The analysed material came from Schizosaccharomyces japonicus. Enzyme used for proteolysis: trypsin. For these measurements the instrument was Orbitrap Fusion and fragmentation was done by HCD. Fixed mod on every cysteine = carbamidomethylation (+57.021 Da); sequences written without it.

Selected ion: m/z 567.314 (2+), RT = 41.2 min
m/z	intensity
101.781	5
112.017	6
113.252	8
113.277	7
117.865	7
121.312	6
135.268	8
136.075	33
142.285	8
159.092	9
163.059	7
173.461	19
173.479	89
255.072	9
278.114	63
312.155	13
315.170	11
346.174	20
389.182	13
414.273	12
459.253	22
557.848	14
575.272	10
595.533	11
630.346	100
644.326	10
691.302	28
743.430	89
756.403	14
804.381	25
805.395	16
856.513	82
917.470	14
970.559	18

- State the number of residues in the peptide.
  Length: 10 residues.

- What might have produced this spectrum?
  YNLLSEGPIK 99%

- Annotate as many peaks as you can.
  - 630.346: y6
- 743.430: y7
- 856.513: y8
- 278.114: b2
- 136.075: imm Y
- 970.559: y9
- 414.273: y4